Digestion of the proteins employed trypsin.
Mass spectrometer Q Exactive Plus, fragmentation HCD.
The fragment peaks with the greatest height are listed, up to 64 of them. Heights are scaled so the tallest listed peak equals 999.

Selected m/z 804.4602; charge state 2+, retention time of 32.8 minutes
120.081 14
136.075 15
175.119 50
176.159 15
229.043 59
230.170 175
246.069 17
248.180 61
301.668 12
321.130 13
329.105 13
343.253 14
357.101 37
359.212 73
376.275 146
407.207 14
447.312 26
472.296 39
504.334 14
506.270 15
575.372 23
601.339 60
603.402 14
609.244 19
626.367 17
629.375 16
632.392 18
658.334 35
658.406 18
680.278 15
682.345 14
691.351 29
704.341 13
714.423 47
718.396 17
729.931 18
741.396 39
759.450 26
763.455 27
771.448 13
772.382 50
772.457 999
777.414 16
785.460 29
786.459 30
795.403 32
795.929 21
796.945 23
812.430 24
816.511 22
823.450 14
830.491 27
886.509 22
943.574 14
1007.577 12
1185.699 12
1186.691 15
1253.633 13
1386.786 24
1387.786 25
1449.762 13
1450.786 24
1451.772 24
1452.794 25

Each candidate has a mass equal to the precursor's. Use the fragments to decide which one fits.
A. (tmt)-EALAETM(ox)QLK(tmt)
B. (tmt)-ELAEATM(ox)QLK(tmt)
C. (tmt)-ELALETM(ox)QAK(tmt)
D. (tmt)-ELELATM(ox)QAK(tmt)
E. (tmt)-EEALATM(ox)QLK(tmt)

D = (tmt)-ELELATM(ox)QAK(tmt).

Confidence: 0.99
Assignments: precursor-CH4SO^2 772.457, tag ion 230.170, y1 376.275, b1 359.212, b3 601.339, b4 714.423, b2 472.296, b5 785.460, y6-CH4SO 830.491, y2 447.312, y5-CH4SO 759.450, y3 575.372, b6 886.509, y4-CH4SO 658.406, y5 823.450, y7-CH4SO 943.574, y9-CH4SO 1185.699, y7 1007.577